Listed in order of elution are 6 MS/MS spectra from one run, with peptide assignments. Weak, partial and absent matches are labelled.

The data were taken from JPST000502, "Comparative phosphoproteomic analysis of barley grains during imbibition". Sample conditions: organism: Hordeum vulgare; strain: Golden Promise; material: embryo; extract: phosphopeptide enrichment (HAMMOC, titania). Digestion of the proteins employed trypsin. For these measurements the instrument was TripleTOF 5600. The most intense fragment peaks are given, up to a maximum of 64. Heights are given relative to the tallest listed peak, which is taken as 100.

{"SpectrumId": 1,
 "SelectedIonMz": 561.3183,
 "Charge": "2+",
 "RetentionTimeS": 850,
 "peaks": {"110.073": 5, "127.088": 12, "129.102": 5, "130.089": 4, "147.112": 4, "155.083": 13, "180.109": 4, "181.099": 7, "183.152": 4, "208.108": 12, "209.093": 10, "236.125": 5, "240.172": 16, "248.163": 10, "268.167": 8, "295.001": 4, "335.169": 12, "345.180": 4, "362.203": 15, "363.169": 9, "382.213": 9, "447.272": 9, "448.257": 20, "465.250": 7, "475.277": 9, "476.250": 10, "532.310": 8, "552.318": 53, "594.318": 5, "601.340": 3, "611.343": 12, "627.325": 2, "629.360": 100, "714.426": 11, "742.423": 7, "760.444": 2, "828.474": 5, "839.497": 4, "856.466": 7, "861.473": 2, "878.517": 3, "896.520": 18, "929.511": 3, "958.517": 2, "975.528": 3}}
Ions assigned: 147.112 (y(1) +K); 248.163 (y(2) +T); 362.203 (y(3) +N); 532.310 (y(5) +GL); 629.360 (y(6) +P); 839.497 (y(8) +PL); 896.520 (y(9) +G); 760.444 (b(8)); 975.528 (b(10) +NT); 129.102 (y(1)-18); 345.180 (y(3)-17); 611.343 (y(6)-18); 878.517 (y(9)-18); 208.108 (b(2)-18); 209.093 (b(2)-17); 363.169 (b(4)-17); 476.250 (b(5)-17); 742.423 (b(8)-18); 856.466 (b(9)-18); 958.517 (b(10)-17); 552.318 (prec-18^2); 127.088 (internal-PG-28); 155.083 (internal-PG); 268.167 (internal-GPL)
Assignment: QPGPLPGLNTK (near certain)
Error: -1.8 ppm | Bond coverage: 7 of 10 | Observed mass: 1120.622 Da

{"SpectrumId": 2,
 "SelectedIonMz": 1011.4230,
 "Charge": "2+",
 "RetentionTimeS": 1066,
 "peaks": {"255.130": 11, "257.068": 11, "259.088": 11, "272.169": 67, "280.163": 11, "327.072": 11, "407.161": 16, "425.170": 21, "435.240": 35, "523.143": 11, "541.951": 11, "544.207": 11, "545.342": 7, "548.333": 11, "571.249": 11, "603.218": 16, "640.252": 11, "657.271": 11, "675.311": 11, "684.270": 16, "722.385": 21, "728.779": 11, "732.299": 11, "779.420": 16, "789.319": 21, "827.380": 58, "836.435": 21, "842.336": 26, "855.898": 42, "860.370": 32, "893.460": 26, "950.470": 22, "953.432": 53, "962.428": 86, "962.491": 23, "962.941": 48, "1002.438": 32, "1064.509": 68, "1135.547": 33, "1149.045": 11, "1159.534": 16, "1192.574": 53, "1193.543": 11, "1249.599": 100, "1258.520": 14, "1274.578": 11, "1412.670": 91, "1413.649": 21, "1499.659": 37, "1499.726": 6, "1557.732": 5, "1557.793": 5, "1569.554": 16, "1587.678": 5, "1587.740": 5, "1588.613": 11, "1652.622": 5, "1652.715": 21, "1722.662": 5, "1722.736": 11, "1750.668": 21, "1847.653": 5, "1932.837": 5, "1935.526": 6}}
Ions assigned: 272.169 (y(2) +PR); 435.240 (y(3) +Y); 722.385 (y(6) +SSL); 836.435 (y(8) +GG); 893.460 (y(9) +G); 950.470 (y(10) +G); 1064.509 (y(12) +GG); 1135.547 (y(13) +A); 1192.574 (y(14) +G); 1249.599 (y(15) +G); 1412.670 (y(16) +Y); 1499.659 (y(17) +S); 827.380 (y(19)^2 +PG); 855.898 (y(20)^2 +G); 1750.668 (b(21)); 425.170 (b(6)-98); 732.299 (b(9)-98); 789.319 (b(10)-98); 860.370 (b(11)-98); 1652.715 (b(21)-98); 962.428 (prec-98^2)
Assignment: S(+79.97)GSGPGSYGGAGGGGGGSSLYPR (likely); alternatively SGS(+79.97)GPGSYGGAGGGGGGSSLYPR (long shot)
Observed mass: 2020.831 Da

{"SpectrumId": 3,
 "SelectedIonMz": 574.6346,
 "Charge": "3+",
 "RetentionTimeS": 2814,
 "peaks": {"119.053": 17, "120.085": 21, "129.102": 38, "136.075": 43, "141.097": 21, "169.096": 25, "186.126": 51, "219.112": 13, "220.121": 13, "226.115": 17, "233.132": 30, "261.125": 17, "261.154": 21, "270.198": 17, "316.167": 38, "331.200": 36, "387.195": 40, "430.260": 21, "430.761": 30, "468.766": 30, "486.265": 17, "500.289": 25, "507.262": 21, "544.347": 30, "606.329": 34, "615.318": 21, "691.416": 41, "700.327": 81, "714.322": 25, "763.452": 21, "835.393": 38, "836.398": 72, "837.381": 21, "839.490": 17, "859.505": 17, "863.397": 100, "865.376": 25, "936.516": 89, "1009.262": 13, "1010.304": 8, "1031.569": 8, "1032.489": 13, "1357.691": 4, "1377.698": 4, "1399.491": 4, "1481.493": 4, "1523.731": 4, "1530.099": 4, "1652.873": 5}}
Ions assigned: 261.154 (y(2) +NK); 544.347 (y(5) +ALV); 691.416 (y(6) +F); 859.505 (y(8) +PA); 430.260 (y(8)^2); 270.198 (b(2) +IR); 700.327 (b(6)); 863.397 (b(7) +Y); 129.102 (y(1)-18); 835.393 (a(7)); 316.167 (internal-PAF); 500.289 (internal-PAFAL); 136.075 (immonium Y)
Assignment: IRDEEGYPAFALVNK (toss-up); alternatively IRDEEGYPAFAIVNK (toss-up)
Observed mass: 1720.882 Da

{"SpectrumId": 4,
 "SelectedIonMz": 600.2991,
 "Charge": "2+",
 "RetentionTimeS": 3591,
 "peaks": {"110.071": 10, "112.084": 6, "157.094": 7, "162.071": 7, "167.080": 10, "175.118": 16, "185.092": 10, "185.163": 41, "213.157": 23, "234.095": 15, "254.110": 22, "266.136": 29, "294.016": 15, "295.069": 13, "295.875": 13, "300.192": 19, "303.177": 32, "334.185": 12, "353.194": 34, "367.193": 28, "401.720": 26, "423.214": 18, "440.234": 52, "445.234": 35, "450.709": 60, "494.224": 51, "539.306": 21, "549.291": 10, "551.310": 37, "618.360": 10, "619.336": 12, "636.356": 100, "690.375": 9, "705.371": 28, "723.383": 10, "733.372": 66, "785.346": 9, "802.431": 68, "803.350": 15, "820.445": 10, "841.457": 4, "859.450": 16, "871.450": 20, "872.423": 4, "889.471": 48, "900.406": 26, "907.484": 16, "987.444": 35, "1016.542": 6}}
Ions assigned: 175.118 (y(1) +R); 303.177 (y(2) +Q); 440.234 (y(3) +H); 539.306 (y(4) +V); 636.356 (y(5) +P); 803.350 (y(6) +S(+79.97)); 900.406 (y(7) +P); 450.709 (y(7)^2); 987.444 (y(8) +S); 494.224 (y(8)^2); 213.157 (b(2) +LV); 300.192 (b(3) +S); 423.214 (y(3)-17); 619.336 (y(5)-17); 705.371 (y(6)-98); 785.346 (y(6)-18); 353.194 (y(6)-98^2); 802.431 (y(7)-98); 401.720 (y(7)-98^2); 889.471 (y(8)-98); 445.234 (y(8)-98^2); 185.163 (a(2)); 551.310 (prec-98^2); 167.080 (internal-SP-18); 185.092 (internal-SP); 334.185 (internal-PVH); 110.071 (immonium H)
Assignment: LVSPS(+79.97)PVHQR (near certain)
Error: -1.9 ppm | Bond coverage: 8 of 9 | Observed mass: 1198.584 Da

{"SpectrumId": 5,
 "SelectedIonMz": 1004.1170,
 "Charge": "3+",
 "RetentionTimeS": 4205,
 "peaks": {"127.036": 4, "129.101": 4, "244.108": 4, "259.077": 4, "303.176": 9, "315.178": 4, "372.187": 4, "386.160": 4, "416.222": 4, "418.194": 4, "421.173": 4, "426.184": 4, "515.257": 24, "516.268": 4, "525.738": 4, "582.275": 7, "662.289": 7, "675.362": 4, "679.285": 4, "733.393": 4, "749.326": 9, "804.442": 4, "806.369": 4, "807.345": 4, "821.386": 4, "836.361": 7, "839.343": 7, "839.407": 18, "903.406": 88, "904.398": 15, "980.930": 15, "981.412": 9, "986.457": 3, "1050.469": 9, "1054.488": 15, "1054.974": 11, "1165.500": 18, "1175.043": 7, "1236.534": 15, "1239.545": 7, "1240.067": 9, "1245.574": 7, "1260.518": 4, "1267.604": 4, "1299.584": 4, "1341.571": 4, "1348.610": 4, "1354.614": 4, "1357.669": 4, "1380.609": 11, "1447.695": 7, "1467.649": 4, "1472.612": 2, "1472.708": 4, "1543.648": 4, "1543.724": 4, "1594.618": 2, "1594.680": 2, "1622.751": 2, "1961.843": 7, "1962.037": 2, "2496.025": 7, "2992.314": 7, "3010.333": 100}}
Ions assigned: 303.176 (y(2) +QR); 515.257 (y(4) +PD); 662.289 (y(5) +M(+15.99)); 749.326 (y(6) +S); 903.406 (y(8) +PG); 1050.469 (y(9) +F); 525.738 (y(9)^2); 1165.500 (y(10) +D); 1236.534 (y(11) +A); 1380.609 (y(13) +GS); 1467.649 (y(14) +S); 1348.610 (y(25)^2); 416.222 (b(4)); 1357.669 (b(12)); 1472.708 (b(13) +D); 1543.724 (b(14) +A); 980.930 (b(19)^2); 1054.488 (b(20)^2 +F); 1175.043 (b(23)^2 +PGS); 1354.614 (b(26)^2 +M(+15.99)PD); 839.407 (y(8)-64); 1299.584 (y(25)-98^2); 1239.545 (b(24)-18^2); 3010.333 (prec); 421.173 (internal-SADF)
Assignment: SVQTSQS(+79.97)PIHVLDASGSADFPGSM(+15.99)PDQR (likely); alternatively SVQTS(+79.97)QSPIHVLDASGSADFPGSM(+15.99)PDQR (long shot)
Observed mass: 3009.329 Da

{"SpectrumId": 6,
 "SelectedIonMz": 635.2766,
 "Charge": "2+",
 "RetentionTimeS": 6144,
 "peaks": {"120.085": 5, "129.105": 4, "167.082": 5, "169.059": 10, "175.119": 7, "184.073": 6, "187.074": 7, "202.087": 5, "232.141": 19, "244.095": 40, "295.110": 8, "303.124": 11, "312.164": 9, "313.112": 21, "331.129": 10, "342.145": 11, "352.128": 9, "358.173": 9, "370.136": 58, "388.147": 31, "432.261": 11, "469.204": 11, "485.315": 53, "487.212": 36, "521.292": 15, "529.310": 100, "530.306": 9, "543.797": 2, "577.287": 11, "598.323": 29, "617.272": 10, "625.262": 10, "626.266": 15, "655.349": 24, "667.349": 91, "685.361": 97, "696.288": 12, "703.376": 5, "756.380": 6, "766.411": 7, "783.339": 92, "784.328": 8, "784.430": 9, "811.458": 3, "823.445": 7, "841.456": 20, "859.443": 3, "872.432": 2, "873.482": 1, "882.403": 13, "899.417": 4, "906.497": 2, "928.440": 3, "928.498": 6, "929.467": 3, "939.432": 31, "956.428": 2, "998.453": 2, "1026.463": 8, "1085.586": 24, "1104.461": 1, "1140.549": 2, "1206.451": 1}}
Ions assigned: 175.119 (y(1) +R); 232.141 (y(2) +G); 432.261 (y(4) +SL); 529.310 (y(5) +P); 783.339 (y(7) +SS(+79.97)); 882.403 (y(8) +V); 939.432 (y(9) +G); 1026.463 (y(10) +S); 187.074 (b(2) +(+42.01)-SG); 244.095 (b(3) +G); 331.129 (b(4) +S); 388.147 (b(5) +G); 487.212 (b(6) +V); 598.323 (y(6)-98); 685.361 (y(7)-98); 784.430 (y(8)-98); 841.456 (y(9)-98); 928.498 (y(10)-98); 169.059 (b(2)-18); 313.112 (b(4)-18); 370.136 (b(5)-18); 469.204 (b(6)-18); 626.266 (prec-18^2)
Assignment: (+42.01)-SGGSGVSS(+79.97)PSLGR (near certain)
Error: -0.9 ppm | Bond coverage: 9 of 12 | Observed mass: 1268.539 Da